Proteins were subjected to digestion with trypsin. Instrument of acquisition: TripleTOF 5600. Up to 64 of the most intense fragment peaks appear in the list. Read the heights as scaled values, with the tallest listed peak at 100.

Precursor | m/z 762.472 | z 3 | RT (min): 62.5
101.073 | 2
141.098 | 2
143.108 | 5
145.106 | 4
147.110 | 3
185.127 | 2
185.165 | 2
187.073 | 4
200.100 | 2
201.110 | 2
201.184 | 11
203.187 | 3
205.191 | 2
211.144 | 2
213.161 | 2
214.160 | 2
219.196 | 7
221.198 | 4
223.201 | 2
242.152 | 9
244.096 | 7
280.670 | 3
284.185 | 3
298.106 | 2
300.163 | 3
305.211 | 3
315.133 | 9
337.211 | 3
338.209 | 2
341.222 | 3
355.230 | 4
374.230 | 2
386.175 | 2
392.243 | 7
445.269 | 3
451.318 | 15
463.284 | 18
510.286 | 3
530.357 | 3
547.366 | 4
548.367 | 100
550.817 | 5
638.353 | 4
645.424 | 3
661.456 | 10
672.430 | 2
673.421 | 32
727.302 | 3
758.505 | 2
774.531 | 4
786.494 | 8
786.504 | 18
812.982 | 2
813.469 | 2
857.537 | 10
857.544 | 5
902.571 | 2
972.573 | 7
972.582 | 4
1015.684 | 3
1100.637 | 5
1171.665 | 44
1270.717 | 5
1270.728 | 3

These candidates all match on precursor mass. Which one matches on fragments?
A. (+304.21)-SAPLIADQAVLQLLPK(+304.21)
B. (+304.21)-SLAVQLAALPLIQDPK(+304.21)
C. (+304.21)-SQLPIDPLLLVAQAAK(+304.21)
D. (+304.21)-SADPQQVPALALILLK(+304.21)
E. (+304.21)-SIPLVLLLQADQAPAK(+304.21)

A fits best.

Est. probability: 99%
Assigned peaks: 548.367: y2; 1171.665: b9; 673.421: b4; 463.284: b2; 786.504: b5; 451.318: y1; 857.537: b6; 661.456: y3; 315.133: internal ADQ; 242.152: internal LQ; 972.573: b7; 392.243: b1; 1100.637: b8; 187.073: internal AD; 774.531: y4; 638.353: internal PLIADQ; 445.269: b2-18; 1270.728: b10; 530.357: y2-18; 305.211: intact tag; 645.424: a4; 1015.684: y6; 341.222: internal VLQ; 185.127: internal IA; 213.161: internal VL; 758.505: a5; 185.165: internal VL-28; 211.144: internal PL